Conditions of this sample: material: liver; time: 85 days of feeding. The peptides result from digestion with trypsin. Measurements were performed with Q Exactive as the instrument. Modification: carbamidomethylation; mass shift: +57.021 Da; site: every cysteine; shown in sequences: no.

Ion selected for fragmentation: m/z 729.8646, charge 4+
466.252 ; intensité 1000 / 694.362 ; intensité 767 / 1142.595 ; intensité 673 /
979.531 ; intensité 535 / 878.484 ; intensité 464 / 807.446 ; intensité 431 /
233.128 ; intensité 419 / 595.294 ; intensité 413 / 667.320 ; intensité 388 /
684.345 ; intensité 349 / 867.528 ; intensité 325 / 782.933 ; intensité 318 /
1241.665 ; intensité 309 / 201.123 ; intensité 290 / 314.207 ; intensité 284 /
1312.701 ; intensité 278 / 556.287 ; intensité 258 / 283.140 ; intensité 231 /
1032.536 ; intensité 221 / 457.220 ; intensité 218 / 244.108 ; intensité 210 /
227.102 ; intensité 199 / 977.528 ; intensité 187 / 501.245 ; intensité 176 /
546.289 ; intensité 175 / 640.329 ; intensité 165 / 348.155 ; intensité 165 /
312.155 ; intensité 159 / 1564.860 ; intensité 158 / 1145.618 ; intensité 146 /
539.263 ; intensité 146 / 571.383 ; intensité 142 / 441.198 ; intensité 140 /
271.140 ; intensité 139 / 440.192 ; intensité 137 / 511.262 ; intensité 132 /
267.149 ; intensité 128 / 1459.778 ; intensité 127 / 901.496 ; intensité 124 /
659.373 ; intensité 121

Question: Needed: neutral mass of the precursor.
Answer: 2915.429 Da; that is (m/z − 1.00728) times 4.

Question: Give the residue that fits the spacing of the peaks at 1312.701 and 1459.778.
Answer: Spacing 147.077 -> phenylalanine (F), residue mass 147.068.

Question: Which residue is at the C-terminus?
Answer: Arginine [R].

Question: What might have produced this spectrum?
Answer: WGVNVQPYSGSPANFAVYTAIVEPHGR (99%)

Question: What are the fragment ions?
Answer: y4 (466.252) | y6 (694.362) | y10 (1142.595) | y9 (979.531) | y8 (878.484) | y7 (807.446) | y5 (595.294) | b6-NH3 (667.320) | b6 (684.345) | y11 (1241.665) | y12 (1312.701) | b5 (556.287) | int(PAN) (283.140) | b4 (457.220) | b2 (244.108) | int(EP) (227.102) | int(PANFA) (501.245) | int(PYS) (348.155) | b5-NH3 (539.263) | int(GVN) (271.140) | b4-NH3 (440.192) | y13 (1459.778)

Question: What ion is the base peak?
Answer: The signal at m/z 466.252 corresponds to y4, namely the last 4 residues (PHGR), charge 1+.

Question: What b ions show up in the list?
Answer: b2, b4, b5 and b6.